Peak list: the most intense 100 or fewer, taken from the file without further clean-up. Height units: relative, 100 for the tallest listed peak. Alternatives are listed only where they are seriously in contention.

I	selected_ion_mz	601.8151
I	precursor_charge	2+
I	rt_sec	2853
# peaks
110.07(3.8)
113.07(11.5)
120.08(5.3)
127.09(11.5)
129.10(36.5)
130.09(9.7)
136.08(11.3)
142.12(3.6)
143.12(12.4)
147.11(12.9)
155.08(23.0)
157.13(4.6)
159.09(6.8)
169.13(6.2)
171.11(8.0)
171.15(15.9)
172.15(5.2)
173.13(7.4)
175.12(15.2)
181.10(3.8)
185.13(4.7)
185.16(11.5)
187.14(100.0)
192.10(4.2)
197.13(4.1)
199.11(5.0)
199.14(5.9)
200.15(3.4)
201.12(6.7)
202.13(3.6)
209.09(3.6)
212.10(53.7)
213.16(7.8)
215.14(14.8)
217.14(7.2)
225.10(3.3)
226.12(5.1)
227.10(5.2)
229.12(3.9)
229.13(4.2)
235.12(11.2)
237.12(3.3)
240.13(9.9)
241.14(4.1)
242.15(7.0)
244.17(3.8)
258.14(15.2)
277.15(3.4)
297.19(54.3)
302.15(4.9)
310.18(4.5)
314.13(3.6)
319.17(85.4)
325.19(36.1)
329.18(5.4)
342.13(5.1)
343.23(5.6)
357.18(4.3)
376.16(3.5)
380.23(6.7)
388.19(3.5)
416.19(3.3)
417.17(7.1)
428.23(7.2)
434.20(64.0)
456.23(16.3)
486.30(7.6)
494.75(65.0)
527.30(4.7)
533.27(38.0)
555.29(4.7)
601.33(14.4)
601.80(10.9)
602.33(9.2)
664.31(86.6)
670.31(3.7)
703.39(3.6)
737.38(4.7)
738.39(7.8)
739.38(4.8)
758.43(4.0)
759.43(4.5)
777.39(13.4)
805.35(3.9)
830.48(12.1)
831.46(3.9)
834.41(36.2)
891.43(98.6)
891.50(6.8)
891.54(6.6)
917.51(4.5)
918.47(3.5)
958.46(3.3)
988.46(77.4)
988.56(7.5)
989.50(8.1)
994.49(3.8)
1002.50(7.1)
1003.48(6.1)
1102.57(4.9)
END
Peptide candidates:
  TLPGGIMVN[+0.9840]GSR (confidence 99%)
PTMs: deamidation on N9
Calculated mass: 1201.6125 Da
Bonds covered: 9 of 11
Organism: Homo sapiens
Residues the ladder does not order: T1-L2, G10-S11
Fragment ions: 127.09 -> int. PG-CO, 143.12 -> int. GI-CO, 155.08 -> int. PG, 171.11 -> int. GI, 175.12 -> y1, 187.14 -> a2, 197.13 -> b2-H2O, 212.10 -> int. PGG, 215.14 -> b2, 302.15 -> int. GIM, 319.17 -> y3, 325.19 -> int. LPGG, 416.19 -> y4-H2O, 417.17 -> y4-NH3, 434.20 -> y4, 456.23 -> int. PGGIM, 494.75 -> y10++, 533.27 -> y5, 555.29 -> int. PGGIMV, 664.31 -> y6, 777.39 -> y7, 834.41 -> y8, 891.43 -> y9

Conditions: Organism of origin: Homo sapiens. Sample details: clinical group: histologically normal; time: adult; material: CD8+ T cells; extract: basic reversed-phase peptide fractionation; method: basic reversed-phase fractionation, LTQ Orbitrap Elite; fraction: 13. The proteins had been digested by trypsin. Fragment ions were generated by HCD.